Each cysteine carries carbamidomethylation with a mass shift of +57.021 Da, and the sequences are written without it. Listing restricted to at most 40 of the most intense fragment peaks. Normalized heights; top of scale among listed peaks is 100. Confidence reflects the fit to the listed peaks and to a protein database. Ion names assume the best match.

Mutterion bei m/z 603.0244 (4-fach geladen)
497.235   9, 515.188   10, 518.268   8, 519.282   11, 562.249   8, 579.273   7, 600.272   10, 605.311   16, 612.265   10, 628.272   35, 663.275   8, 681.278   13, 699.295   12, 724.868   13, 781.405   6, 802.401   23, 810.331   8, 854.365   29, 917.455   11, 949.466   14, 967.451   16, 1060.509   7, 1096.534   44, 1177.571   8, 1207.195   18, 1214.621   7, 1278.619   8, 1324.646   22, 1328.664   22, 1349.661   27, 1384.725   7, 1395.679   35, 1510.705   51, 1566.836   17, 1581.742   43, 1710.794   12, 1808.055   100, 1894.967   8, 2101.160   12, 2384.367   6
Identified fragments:
- y4+, 518.268
- y6+, 802.401
- y7+, 949.466
- y8+, 1096.534
- y9++, 605.311
- y10+, 1324.646
- y11+, 1395.679
- y12+, 1510.705
- y13+, 1581.742
- y14+, 1710.794
- b4+, 497.235
- b5+, 612.265
- b6+, 699.295
- b6-H2O+, 681.278
- b7-H2O+, 810.331
- int FFHF, 579.273
Best candidate: FTFTDSEADADIFFHFSHFK, probability 99%
Modifications: none | Formula: C115H149N25O33 | Observed mass: 2408.068 Da

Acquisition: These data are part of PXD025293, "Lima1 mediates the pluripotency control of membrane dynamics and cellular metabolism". Source species: Mus musculus. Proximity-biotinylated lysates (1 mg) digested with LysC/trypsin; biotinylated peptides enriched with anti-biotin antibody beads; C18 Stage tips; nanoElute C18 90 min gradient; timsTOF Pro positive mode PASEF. Recorded for this sample: treatment: proximity-dependent biotinylation of Lima1 interactors; extract: anti-biotin antibody enrichment of biotinylated peptides. Protease: trypsin. The data come from timsTOF Pro. The peak lists were processed by MaxQuant, which moves fragments of known charge to their 1+ m/z.